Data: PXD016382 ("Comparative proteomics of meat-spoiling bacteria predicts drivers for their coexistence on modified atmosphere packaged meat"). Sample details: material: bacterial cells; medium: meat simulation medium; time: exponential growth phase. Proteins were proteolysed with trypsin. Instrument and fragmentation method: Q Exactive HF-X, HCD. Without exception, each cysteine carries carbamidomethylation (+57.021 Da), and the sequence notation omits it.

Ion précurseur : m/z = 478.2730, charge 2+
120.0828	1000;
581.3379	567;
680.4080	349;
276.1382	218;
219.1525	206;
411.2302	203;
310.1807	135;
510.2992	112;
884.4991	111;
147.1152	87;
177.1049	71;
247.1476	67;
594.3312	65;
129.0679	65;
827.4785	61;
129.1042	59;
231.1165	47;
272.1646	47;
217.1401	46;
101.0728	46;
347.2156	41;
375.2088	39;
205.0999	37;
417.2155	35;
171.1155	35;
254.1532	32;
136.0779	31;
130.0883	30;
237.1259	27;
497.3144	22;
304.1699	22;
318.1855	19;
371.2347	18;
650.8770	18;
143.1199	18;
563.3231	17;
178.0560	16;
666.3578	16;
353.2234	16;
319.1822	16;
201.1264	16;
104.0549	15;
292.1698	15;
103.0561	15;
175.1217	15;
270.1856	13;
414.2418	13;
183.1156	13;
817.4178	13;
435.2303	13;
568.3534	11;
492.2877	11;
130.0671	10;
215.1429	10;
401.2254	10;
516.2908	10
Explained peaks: 147.1152 is y1, 310.1807 is y2, 411.2302 is y3, 510.2992 is y4, 581.3379 is y5, 680.4080 is y6, 827.4785 is y7, 414.2418 is y7^2+, 884.4991 is y8, 129.0679 is b2, 276.1382 is b3, 375.2088 is b4, 129.1042 is y1-18, 130.0883 is y1-17, 292.1698 is y2-18, 492.2877 is y4-18, 563.3231 is y5-18, 101.0728 is a2, 347.2156 is a4, 143.1199 is int. VA-28, 171.1155 is int. VA, 177.1049 is int. GF-28, 183.1156 is int. VT-18, 201.1264 is int. VT, 205.0999 is int. GF, 219.1525 is int. FV-28, 247.1476 is int. FV, 254.1532 is int. AVT-18, 270.1856 is int. VAV, 272.1646 is int. AVT, 304.1699 is int. GFV, 318.1855 is int. FVA, 371.2347 is int. VAVT, 435.2303 is int. AVTY, 120.0828 is immonium F, 136.0779 is immonium Y
Interpretation: AGFVAVTYK
Assignment confidence: secure, 99%
Lower-ranked matches: none in contention
Modified residues: none
Calculated monoisotopic mass: 954.5175 Da
Precursor mass error: +14.6 ppm
Species: Brochothrix thermosphacta
Measured neutral mass: 954.531 Da